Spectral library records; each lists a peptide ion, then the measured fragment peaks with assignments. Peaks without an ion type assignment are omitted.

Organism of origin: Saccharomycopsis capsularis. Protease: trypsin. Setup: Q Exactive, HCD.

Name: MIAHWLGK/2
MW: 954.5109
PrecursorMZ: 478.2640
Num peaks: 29
101.107 3 imm K
104.053 44 imm M
110.071 37 imm H
129.102 38 y1-H2O
130.086 22 y1-NH3
147.112 26 y1
159.091 13 imm W
186.123 14 y2-H2O
187.107 7 y2-NH3
204.134 33 y2
217.136 100 a2
245.131 18 b2
316.169 4 b3
317.216 7 y3
320.682 16 y5^2+
322.187 11 int IAH
356.198 10 y6^2+
395.181 36 int AHW
412.741 9 y7^2+
425.230 4 a4
437.230 3 int HWL
453.225 6 b4
486.270 4 y4-NH3
503.296 25 y4
611.307 5 a5
639.303 7 b5
640.356 11 y5
711.389 26 y6
824.470 10 y7
Est. probability: 0.99

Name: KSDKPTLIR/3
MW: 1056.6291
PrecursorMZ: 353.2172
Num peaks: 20
158.092 8 y1-NH3
175.118 58 y1
199.107 9 b2-NH3
271.174 9 y2-NH3
288.201 17 y2
300.196 17 y5^2+
313.150 10 b3-H2O
314.133 4 b3-NH3
331.160 6 b3
347.538 9 parent-NH3^3+
364.244 8 y6^2+
401.286 30 y3
456.267 11 y8-H2O^2+
459.253 5 b4
465.273 21 y8^2+
484.320 7 y4-H2O
502.330 26 y4
581.372 17 y5-H2O
599.384 100 y5
727.476 5 y6
Est. probability: 0.99

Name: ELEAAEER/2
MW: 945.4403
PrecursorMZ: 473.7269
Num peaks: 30
102.055 58 a1
112.087 5 imm R-NH3
115.086 10 int AA-CO
143.081 7 int AA
157.107 4 y1-H2O
158.092 13 y1-NH3
173.091 9 int EA-CO
175.118 75 y1
183.076 6 int EA-H2O
201.086 26 int EA
215.138 100 a2
225.123 43 b2-H2O
243.133 14 b2
243.617 5 y4-H2O^2+
252.623 4 y4^2+
254.112 3 int EAA-H2O
272.123 5 int EAA
286.150 4 y2-H2O
287.134 10 y2-NH3
304.160 60 y2
354.165 25 b3-H2O
415.194 7 y3-H2O
416.177 3 y3-NH3
425.201 5 b4-H2O
433.202 29 y3
504.239 47 y4
575.276 69 y5
686.307 21 y6-H2O
704.317 57 y6
817.395 4 y7
Est. probability: 0.99